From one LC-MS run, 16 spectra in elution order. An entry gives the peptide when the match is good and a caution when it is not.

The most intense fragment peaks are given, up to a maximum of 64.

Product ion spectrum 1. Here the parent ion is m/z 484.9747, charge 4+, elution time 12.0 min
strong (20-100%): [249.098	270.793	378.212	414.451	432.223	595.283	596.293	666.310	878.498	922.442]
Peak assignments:
595.283	y4
432.223	y3
249.098	b2-NH3
922.442	y8
666.310	y5
Best hit: QHQGGQGQGHGQAAYQER - about even

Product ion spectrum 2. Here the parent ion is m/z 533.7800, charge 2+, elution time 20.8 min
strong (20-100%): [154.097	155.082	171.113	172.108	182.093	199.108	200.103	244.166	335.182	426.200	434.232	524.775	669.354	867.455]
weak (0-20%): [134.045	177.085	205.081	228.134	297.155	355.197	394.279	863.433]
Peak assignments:
669.354	y6
867.455	y8
172.108	a2
335.182	y6++
171.113	int(PT-CO)
182.093	b2-H2O
199.108	int(PT)
426.200	int(PAQE)
434.232	y8++
200.103	b2
244.166	y2
524.775	parent-H2O++
297.155	b3
355.197	y3-H2O
Best hit: QAPTPAQEPK - more likely than not

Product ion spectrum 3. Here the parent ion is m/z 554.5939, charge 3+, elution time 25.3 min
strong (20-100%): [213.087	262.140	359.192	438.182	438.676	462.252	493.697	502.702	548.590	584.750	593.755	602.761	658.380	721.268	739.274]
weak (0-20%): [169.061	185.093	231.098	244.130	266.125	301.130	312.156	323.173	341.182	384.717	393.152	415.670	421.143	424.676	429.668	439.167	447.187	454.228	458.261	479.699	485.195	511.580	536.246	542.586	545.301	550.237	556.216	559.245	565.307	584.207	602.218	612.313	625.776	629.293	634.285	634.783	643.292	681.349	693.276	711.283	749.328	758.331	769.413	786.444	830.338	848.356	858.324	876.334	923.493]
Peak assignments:
359.192	y3
548.590	parent-H2O+++
493.697	b8-H2O++
593.755	b10-H2O++
502.702	b8++
213.087	int(PD)
262.140	y2
721.268	b6-H2O
739.274	b6
462.252	y8++
658.380	y6
602.761	b10++
438.676	b7++
876.334	b7
421.143	b4-H2O
584.207	b5-H2O
550.237	b9-H2O++
858.324	b7-H2O
341.182	y3-H2O
643.292	b11-H2O++
602.218	b5
545.301	y5
786.444	y7
711.283	a6
266.125	int(HQ)
454.228	y11+++
384.717	y7-H2O++
769.413	y7-NH3
429.668	b7-H2O++
559.245	b9++
458.261	y4
511.580	y13+++
923.493	y8
301.130	int(HY)
244.130	y2-H2O
169.061	b2-H2O
749.328	b13-H2O++
185.093	int(PD-CO)
312.156	int(VPD)
612.313	y10++
758.331	b13++
Best hit: EGDHYHHQISVPDK - almost certain

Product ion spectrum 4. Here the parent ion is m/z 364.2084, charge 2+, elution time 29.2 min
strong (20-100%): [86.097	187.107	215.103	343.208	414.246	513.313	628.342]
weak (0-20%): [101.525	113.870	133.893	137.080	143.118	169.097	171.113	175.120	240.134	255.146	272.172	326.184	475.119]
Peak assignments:
628.342	y6
513.313	y5
414.246	y4
187.107	a2
215.103	b2
343.208	y3
255.146	y2-NH3
169.097	int(AP)
240.134	int(AAP)
143.118	int(VA-CO)
171.113	int(VA)
175.120	y1
272.172	y2
326.184	y3-NH3
Best hit: VDVAAPR - almost certain

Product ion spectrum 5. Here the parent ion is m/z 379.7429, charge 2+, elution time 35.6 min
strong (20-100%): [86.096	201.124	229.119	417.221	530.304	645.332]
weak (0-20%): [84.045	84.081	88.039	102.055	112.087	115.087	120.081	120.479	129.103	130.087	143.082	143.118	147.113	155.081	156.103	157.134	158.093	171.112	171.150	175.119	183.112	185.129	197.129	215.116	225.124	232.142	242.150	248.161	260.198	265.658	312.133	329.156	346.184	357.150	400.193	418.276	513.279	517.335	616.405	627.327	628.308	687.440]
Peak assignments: -
Best hit: not identified

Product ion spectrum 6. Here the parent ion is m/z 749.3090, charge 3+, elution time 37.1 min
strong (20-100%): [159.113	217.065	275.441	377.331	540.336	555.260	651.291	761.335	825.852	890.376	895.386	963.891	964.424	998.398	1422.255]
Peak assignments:
890.376	b19++
998.398	b21-H2O++
825.852	b18++
895.386	b11
761.335	b17++
963.891	b20++
555.260	b8
Best hit: APGSGAGGPQDKPGNDDEEM[Oxidation]SVD - highly likely

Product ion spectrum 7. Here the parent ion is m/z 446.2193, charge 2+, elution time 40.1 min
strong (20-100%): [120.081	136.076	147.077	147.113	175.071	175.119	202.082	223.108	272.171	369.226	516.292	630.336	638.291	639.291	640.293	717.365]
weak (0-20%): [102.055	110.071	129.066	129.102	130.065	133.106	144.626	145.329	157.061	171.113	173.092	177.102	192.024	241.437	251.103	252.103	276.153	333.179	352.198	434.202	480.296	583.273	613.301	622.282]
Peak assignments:
369.226	y3
516.292	y4
717.365	y6
175.119	y1
147.077	a2
175.071	b2
630.336	y5
120.081	imm. F
272.171	y2
202.082	int(SN)
352.198	y3-NH3
157.061	b2-H2O
613.301	y5-NH3
Best hit: SSSNFPPR - almost certain

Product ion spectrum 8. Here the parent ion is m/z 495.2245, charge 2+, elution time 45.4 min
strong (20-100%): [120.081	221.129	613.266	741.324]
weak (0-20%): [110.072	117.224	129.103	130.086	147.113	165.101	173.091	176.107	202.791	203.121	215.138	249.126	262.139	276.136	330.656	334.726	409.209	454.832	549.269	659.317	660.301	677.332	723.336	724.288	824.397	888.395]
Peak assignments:
221.129	a2
613.266	y5
120.081	imm. F
741.324	y6
549.269	y5-CH4SO
129.103	y1-H2O
249.126	b2
409.209	y3
147.113	y1
276.136	int(FQ)
888.395	y7
262.139	y2
130.086	y1-NH3
824.397	y7-CH4SO
Best hit: TFQGM[Oxidation]FDK - highly likely

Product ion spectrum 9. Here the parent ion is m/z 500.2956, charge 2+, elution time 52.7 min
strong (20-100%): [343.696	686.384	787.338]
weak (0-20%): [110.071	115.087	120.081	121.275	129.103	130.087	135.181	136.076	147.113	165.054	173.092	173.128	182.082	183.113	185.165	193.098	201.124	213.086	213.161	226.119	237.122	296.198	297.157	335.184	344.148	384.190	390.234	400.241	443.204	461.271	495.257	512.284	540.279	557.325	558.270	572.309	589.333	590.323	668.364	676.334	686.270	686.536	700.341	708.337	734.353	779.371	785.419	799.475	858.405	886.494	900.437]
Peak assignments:
686.384	y7
343.696	y7++
201.124	b2
886.494	y9
173.128	a2
461.271	y5
296.198	b3-H2O
799.475	y8
226.119	int(PQ)
540.279	int(PQASGV)
147.113	y1
129.103	y1-H2O
183.113	b2-H2O
589.333	y6
390.234	y4
400.241	y8++
668.364	y7-H2O
384.190	int(PQAS)
572.309	y6-NH3
130.087	y1-NH3
297.157	int(PQA)
335.184	y7-NH3++
Best hit: LSIPQASGVK - almost certain

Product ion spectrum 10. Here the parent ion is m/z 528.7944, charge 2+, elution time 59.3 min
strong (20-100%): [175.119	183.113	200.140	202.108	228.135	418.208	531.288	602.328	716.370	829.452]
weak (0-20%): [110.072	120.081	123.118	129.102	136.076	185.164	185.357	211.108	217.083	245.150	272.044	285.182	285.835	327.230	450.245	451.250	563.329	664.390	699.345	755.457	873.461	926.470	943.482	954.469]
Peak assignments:
716.370	y6
228.135	b2
829.452	y7
602.328	y5
200.140	a2
531.288	y4
418.208	y3
175.119	y1
211.108	b2-NH3
699.345	y6-NH3
926.470	y8-NH3
Best hit: LNLNAIQDR - almost certain

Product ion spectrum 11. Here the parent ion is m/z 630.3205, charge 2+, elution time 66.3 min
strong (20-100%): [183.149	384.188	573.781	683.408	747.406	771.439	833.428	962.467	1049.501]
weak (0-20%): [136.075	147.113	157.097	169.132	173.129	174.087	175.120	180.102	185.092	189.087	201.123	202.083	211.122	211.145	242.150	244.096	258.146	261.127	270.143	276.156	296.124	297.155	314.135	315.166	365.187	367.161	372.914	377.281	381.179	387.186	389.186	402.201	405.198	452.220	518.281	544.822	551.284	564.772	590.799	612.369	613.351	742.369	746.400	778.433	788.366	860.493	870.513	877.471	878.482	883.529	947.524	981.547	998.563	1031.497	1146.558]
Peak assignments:
573.781	y10++
1049.501	y9
183.149	a2
962.467	y8
833.428	y7
1146.558	y10
276.156	y2
211.145	b2
147.113	y1
405.198	y3
185.092	int(PS)
518.281	y4
258.146	y2-H2O
564.772	y10-H2O++
296.124	int(PSE-H2O)
1031.497	y9-H2O
742.369	b7
746.400	y6
157.097	int(PS-CO)
365.187	y6-NH3++
613.351	y5-H2O
387.186	y3-H2O
314.135	int(PSE)
Best hit: LPSESDLIEEK - almost certain

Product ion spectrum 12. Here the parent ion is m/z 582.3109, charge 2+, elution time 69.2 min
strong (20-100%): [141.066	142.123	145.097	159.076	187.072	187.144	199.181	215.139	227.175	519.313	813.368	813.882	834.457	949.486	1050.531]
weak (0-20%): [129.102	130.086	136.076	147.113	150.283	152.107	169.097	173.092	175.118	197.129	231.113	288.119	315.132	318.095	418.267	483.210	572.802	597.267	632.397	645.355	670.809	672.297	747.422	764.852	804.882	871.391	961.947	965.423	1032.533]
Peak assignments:
949.486	y9
187.144	a2
1050.531	y10
215.139	b2
834.457	y8
141.066	int(SA-H2O)
159.076	int(SA)
519.313	y5
147.113	y1
129.102	y1-H2O
197.129	b2-H2O
418.267	y4
747.422	y7
130.086	y1-NH3
632.397	y6
318.095	int(DSD)
Best hit: LTDSDITSALK - almost certain

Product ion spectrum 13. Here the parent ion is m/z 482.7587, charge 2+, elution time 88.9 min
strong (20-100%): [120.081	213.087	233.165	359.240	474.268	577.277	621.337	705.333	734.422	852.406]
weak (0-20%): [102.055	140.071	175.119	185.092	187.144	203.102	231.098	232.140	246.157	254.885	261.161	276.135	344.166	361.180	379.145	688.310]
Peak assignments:
120.081	imm. F
621.337	y5
474.268	y4
233.165	int(LF-CO)
734.422	y6
359.240	y3
213.087	b2-H2O
175.119	y1
231.098	b2
203.102	a2
246.157	y2
102.055	a1
261.161	int(LF)
Best hit: ETLFDLAR - almost certain

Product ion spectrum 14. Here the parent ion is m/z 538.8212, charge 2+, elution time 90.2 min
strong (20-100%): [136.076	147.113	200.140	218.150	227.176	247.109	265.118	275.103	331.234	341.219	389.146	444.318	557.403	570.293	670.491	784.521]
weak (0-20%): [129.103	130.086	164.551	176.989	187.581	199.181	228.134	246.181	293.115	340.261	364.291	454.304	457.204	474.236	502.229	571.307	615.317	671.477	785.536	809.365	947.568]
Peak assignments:
265.118	a2
444.318	y4
389.146	b3-H2O
136.076	imm. Y
557.403	y5
218.150	y2
784.521	y7
331.234	y3
670.491	y6
147.113	y1
275.103	b2-H2O
200.140	y2-H2O
341.219	int(NLI)
227.176	int(LI)
502.229	b4-H2O
199.181	int(LI-CO)
129.103	y1-H2O
228.134	int(NL)
130.086	y1-NH3
454.304	int(NLIL)
340.261	int(LIL)
615.317	b5-H2O
293.115	b2
Best hit: EYNLILLAK - almost certain

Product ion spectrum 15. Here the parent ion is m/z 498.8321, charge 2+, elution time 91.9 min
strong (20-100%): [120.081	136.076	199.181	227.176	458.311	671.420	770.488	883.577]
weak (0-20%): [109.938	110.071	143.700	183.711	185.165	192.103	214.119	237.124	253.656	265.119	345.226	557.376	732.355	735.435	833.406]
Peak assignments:
770.488	y7
199.181	a2
671.420	y6
227.176	b2
883.577	y8
458.311	y4
557.376	y5
345.226	y3
214.119	int(VN)
Best hit: ILVNVLGLR - almost certain

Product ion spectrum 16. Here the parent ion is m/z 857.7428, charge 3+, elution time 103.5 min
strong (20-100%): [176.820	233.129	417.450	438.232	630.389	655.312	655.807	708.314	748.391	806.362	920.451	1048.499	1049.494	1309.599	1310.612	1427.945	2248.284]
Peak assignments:
1310.612	y12 M+1
1309.599	y12
1049.494	y10
920.451	y9
806.362	b7
655.312	y12++
1048.499	b9
438.232	y4
748.391	y7
Best hit: EVYEGEVLELTPYEGDNPVGYAK - highly likely

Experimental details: The study covers Ramazzottius varieornatus and Hypsibius exemplaris. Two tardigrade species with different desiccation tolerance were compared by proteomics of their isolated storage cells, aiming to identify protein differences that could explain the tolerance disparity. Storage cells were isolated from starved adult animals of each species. Recorded for this sample: material: storage cells; treatment: starved 48 h. Digestion was done with trypsin. Which instrument and fragmentation? Orbitrap Exploris 480 and HCD.